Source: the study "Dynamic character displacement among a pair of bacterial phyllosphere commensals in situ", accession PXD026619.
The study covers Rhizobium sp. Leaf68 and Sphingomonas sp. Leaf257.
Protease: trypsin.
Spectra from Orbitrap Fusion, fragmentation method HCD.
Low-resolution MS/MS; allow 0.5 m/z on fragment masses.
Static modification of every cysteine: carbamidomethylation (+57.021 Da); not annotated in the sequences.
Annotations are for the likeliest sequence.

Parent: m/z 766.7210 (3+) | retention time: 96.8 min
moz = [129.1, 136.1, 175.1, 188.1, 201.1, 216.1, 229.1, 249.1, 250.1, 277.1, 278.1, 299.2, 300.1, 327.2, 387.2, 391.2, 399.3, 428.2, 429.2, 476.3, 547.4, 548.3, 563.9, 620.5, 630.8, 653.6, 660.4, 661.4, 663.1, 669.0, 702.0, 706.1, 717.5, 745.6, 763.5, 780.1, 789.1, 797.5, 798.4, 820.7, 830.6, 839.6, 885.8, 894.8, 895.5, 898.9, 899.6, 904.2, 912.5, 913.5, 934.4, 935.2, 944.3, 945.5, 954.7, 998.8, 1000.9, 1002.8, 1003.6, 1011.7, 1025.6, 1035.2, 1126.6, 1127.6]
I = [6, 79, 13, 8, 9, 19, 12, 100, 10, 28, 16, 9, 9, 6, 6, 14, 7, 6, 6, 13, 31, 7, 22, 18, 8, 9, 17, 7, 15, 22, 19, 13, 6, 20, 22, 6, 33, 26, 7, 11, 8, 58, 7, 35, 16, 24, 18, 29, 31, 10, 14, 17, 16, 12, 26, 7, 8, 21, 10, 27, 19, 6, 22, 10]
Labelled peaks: 136.1: immonium Y, 175.1: y1, 249.1: a2, 277.1: b2, 391.2: b3, 399.3: y7^2, 476.3: y4, 547.4: y5, 548.3: y5+i, 563.9: y10^2, 620.5: y11^2, 660.4: y6, 661.4: y6+i, 702.0: y12^2, 745.6: y13^2, 780.1: y14-18^2, 789.1: y14^2, 797.5: y7, 798.4: y7+i, 830.6: y15-18^2, 839.6: y15^2, 904.2: y16^2, 912.5: y8, 913.5: y8+i, 945.5: y17-18^2, 954.7: y17^2, 1011.7: y18^2, 1025.6: y9, 1126.6: y10, 1127.6: y10+i
Hits: {"LYNTETSSYITLDHLAGMIR": "99%"}
Calculated monoisotopic mass: 2297.1362 Da; Explained intensity: 63%; Bond coverage: 16 of 19; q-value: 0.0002; Protein: Polyhydroxyalkanoate synthesis repressor PhaR (phaR, A0ABU5LLU1); Observed mass: 2297.141 Da; Order not fixed by the main ion series: L1-Y2, G17-I19